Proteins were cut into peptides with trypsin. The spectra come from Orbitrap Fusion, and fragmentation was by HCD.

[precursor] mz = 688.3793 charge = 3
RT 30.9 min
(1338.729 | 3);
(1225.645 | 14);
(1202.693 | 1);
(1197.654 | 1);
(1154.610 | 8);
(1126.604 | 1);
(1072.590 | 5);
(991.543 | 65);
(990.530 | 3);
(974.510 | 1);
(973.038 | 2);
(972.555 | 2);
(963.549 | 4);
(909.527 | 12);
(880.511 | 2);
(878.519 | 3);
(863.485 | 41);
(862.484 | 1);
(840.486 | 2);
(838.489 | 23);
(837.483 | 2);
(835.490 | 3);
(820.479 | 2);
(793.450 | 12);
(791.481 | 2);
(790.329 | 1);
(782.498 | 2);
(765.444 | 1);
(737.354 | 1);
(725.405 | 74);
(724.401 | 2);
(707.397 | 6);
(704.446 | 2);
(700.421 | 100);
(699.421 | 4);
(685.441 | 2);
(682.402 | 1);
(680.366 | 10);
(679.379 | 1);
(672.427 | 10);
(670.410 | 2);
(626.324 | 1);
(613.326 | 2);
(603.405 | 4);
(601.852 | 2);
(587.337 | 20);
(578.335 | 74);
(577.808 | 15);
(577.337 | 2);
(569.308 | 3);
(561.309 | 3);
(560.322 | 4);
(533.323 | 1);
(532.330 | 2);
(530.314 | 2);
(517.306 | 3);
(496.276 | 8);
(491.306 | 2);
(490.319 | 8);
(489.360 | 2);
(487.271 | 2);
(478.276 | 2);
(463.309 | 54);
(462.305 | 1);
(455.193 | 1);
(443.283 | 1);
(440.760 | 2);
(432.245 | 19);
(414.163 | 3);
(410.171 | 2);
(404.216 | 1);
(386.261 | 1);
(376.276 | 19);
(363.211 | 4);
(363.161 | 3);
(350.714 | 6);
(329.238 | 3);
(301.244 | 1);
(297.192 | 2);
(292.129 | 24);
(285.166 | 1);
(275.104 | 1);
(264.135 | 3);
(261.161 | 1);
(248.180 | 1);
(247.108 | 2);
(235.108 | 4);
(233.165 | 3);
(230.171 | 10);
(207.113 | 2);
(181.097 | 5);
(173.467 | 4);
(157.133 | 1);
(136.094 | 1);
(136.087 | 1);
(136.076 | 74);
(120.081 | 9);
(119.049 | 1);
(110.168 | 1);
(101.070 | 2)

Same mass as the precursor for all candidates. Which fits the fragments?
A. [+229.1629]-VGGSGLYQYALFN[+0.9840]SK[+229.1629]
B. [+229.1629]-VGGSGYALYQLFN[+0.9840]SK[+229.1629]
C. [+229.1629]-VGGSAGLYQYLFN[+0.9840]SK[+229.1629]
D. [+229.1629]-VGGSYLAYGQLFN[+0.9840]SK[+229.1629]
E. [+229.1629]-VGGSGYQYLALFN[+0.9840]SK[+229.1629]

Answer: A, [+229.1629]-VGGSGLYQYALFN[+0.9840]SK[+229.1629].

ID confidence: 99%
Labelled peaks: y1 = 376.28; y2 = 463.31; y3 = 578.34; y4 = 725.41; y5 = 838.49; y6 = 909.53; y7 = 1072.59; b1 = 329.24; b2 = 386.26; b3 = 443.28; b4 = 530.31; b5 = 587.34; b6 = 700.42; b7 = 863.49; b8 = 991.54; b9 = 1154.61; b10 = 1225.65; b11 = 1338.73; y3-H2O = 560.32; y3-NH3 = 561.31; y4-H2O = 707.40; y5-H2O = 820.48; b8-NH3 = 974.51; a1 = 301.24; a6 = 672.43; a7 = 835.49; a8 = 963.55; a10 = 1197.65; internal YA-CO = 207.11; internal LF-CO = 233.17; internal YA = 235.11; internal LF = 261.16; internal YQ-CO = 264.14; internal YQ = 292.13; internal YQY = 455.19; immonium Q = 101.07; immonium F = 120.08; immonium Y = 136.08; intact tag = 230.17